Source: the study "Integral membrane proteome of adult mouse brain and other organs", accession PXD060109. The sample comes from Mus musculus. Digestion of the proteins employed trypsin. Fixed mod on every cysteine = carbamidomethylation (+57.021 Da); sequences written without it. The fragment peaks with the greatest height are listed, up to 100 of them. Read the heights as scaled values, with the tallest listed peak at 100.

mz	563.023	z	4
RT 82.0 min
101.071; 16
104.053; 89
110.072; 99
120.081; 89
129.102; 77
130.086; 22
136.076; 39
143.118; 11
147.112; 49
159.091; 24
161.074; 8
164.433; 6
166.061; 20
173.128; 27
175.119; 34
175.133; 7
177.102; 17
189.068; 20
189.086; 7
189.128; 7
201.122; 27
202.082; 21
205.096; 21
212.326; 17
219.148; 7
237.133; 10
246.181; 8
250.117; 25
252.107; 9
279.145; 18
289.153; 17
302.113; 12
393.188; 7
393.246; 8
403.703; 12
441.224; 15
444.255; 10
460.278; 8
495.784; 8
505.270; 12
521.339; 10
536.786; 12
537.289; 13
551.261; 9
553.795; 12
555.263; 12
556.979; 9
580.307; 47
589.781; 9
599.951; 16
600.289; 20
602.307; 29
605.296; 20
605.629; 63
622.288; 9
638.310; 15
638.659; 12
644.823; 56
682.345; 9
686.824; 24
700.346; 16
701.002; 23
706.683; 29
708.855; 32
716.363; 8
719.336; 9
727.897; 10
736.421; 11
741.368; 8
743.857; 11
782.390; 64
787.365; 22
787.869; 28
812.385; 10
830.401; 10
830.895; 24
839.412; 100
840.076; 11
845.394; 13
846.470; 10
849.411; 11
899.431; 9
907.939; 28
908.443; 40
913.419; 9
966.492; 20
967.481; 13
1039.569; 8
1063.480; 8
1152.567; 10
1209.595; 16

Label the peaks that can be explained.
101.071: Q immonium, 104.053: M immonium, 110.072: H immonium, 120.081: F immonium, 161.074: a2, 173.128: internal SL-28, 175.119: y1, 177.102: internal GF-28, 189.068: b2, 201.122: internal SL, 202.082: internal SN, 205.096: internal GF, 237.133: internal VH, 441.224: internal GFVH, 536.786: y9(2+), 537.289: y9(2+) isotope, 580.307: y10(2+), 602.307: y5, 605.629: y15(3+), 638.659: y16(3+), 644.823: y11(2+), 700.346: y12-17(2+), 706.683: y18(3+), 708.855: y12(2+), 782.390: y13(2+), 830.401: y14-18(2+), 830.895: y14-17(2+), 839.412: y14(2+), 899.431: y15-17(2+), 907.939: y15(2+), 908.443: y15(2+) isotope

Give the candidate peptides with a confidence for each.
MGFVHNFQESNSLRPVACR - 99%